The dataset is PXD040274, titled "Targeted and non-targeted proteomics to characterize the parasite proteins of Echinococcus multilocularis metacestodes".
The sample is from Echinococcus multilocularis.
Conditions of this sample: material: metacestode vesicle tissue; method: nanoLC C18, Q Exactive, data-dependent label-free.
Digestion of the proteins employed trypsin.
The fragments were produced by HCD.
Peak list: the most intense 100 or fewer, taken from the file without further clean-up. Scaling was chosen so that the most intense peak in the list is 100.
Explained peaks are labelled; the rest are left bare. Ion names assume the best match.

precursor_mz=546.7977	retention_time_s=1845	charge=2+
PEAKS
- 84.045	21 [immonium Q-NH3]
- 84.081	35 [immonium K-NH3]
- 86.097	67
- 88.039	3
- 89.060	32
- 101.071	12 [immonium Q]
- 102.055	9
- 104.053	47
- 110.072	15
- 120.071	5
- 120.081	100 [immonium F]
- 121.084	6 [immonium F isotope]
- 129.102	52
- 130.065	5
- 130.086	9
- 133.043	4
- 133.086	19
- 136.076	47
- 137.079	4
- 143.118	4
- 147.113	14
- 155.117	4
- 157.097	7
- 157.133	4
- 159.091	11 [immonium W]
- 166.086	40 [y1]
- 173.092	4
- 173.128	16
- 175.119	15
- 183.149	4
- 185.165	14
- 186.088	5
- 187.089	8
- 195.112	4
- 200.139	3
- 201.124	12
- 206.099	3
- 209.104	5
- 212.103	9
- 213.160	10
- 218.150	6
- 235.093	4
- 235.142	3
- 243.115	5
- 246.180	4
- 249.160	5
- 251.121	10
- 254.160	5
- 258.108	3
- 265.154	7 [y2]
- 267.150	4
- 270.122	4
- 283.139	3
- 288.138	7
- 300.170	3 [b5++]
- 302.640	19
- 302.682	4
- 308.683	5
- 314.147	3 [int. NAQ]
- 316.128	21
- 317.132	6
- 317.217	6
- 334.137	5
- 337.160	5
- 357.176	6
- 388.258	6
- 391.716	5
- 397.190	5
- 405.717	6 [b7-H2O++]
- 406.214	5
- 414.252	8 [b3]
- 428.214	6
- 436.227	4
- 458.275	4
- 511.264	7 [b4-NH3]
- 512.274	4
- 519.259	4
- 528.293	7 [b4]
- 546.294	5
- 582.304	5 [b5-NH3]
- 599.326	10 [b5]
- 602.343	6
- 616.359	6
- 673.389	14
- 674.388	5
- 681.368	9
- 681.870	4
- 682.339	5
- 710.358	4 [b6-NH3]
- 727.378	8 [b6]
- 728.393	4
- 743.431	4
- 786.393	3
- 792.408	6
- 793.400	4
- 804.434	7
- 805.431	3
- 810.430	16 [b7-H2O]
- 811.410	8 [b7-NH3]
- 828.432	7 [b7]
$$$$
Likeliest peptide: KWVNAQTVF (secure, 99%)
Mods: none; Elemental formula: C52H77N13O13; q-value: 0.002; Cleavage: one end was not made by the enzyme